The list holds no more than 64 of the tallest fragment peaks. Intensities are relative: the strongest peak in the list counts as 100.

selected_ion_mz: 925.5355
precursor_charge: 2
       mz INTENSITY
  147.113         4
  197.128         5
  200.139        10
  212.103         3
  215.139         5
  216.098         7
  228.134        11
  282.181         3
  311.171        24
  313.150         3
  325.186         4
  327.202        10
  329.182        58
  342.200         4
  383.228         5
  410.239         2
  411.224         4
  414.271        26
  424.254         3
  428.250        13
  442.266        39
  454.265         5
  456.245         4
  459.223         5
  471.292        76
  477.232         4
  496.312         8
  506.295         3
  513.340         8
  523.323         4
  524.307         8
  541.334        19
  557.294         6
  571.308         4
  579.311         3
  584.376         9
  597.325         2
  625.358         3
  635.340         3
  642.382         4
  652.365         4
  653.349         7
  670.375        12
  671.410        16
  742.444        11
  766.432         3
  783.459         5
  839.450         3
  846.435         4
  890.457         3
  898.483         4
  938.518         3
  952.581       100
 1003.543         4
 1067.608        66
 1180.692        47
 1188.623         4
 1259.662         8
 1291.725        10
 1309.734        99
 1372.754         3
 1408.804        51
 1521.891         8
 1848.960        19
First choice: LTNLVEIDPLASLPNLK - 99%
Theoretical neutral mass: 1849.0561 Da
Error: +0.2 ppm
Share of listed intensity explained: 88%
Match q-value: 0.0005
Precursor neutral mass: 1849.056 Da
Order not shown by the fragments: L1-T2, P9-L10, P14-L16
Fragment matches:
y1	147.113
y4	471.292
y5	584.376
y6	671.410
y7	742.444
y9	952.581
y10	1067.608
y11	1180.692
y12	1309.734
y13	1408.804
y14	1521.891
b2	215.139
b3	329.182
b4	442.266
b5	541.334
b6	670.375
b7	783.459
b8	898.483
y4-NH3	454.265
y12-H2O	1291.725
b2-H2O	197.128
b3-H2O	311.171
b4-H2O	424.254
b5-H2O	523.323
b5-NH3	524.307
b6-H2O	652.365
b6-NH3	653.349
b7-NH3	766.432
a4	414.271
a5	513.340
a6	642.382
int(NL-CO)	200.139
int(PN)	212.103
int(TN)	216.098
int(NL)	228.134
int(PLA)	282.181
int(LPN)	325.186
int(NLV)	327.202
int(LVE)	342.200
int(TNLV)	428.250
int(NLVE)	456.245

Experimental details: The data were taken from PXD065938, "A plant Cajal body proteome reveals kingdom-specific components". Source species: Nicotiana benthamiana. Formaldehyde-fixed leaves; FANS then FAPS of CoilinA-GFP particles, ultracentrifugation; or TurboID biotin labelling with streptavidin enrichment. SDS-PAGE in-gel digestion, C18 StageTips; nanoLC-MS/MS on Exploris 480 (top20 HCD) or Q Exactive HF (top7). Peptides were produced with trypsin as the protease. The peak lists were processed by MaxQuant, which moves fragments of known charge to their 1+ m/z.